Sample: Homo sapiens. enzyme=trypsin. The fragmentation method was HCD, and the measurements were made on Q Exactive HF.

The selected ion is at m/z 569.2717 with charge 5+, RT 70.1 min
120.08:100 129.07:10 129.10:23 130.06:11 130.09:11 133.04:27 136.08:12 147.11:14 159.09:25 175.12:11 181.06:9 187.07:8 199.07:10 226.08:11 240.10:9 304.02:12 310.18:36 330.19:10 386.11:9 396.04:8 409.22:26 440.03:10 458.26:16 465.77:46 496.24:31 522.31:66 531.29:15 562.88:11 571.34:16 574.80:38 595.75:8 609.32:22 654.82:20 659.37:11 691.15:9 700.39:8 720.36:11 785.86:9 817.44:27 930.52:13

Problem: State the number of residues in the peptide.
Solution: Residues: 23.

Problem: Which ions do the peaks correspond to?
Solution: 120.08 immonium F; 133.04 immonium C(cam); 159.09 immonium W; 175.12 y1; 330.19 y5++; 409.22 y7++; 458.26 b4; 465.77 y8++; 522.31 y4; 531.29 y9++; 571.34 b5; 574.80 y10++; 654.82 y11++; 659.37 y5; 700.39 b6; 785.86 y13++; 817.44 y7; 930.52 y8

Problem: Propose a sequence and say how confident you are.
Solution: DKTLIEEQWEDFC[Carbamidomethyl]SMLGTHPHLR
Assignment confidence: 0.99

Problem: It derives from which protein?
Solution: NACHT, LRR and PYD domains-containing protein 5 (NLRP5, P59047), residues 762 to 784.

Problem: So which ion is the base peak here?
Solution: It is immonium F at m/z 120.08: the immonium ion of phenylalanine.

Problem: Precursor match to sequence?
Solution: By calculation the m/z is 569.2716, which means an error of +0.2 ppm.